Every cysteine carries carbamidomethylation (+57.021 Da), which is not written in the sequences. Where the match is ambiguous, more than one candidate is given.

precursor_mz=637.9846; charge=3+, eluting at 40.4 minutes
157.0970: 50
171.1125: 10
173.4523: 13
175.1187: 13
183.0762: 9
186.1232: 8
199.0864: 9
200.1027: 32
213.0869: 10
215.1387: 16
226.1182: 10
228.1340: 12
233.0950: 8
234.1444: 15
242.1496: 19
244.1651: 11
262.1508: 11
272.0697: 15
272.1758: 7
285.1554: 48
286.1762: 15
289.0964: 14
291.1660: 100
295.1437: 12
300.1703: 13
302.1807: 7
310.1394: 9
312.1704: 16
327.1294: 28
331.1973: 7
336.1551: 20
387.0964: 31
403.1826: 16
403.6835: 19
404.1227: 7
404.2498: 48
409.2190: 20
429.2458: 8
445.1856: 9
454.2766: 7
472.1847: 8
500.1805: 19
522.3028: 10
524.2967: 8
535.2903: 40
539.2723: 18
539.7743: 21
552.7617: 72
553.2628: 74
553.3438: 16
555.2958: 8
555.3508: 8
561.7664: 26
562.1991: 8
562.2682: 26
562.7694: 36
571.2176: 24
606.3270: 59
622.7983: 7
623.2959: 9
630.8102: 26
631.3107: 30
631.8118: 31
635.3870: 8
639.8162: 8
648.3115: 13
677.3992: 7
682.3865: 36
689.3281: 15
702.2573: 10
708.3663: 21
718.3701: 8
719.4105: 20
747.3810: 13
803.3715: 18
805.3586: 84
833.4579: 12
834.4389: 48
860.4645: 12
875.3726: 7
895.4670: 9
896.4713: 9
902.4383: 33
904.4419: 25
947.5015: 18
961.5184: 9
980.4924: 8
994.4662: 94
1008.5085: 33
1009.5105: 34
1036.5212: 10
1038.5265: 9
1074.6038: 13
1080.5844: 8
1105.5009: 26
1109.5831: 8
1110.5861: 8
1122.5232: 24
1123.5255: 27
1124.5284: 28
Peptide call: SRPIVEPDNVPMDMSPK (confidence 90%)
Mass error: +4.7 ppm; Explained intensity: 14%; Bond coverage: 7 of 16; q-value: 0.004; Neutral mass: 1910.932 Da; Stretches of unproven order: S1-I4, P7-N9, P11-M14, P16-K17
Peak identities: y3-H2O^2 at 157.0970 | y2 at 244.1651 | y3 at 331.1973 | y7^2 at 403.1826 | b4 at 454.2766 | b5 at 553.3438 | b6 at 682.3865 | y7 at 805.3586 | b9 at 1008.5085 | b9 13C at 1009.5105

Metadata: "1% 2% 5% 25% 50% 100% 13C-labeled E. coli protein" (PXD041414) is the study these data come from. The sample derives from Escherichia coli. Sample conditions: material: cells; medium: M9 minimal medium with glucose; extract: TCA-acetone protein extract, FASP tryptic digest; treatment: 13C-glucose labelling; dose: 5% 13C atom abundance. Enzyme used for proteolysis: trypsin. The instrument was Orbitrap Fusion, and the fragmentation method was HCD.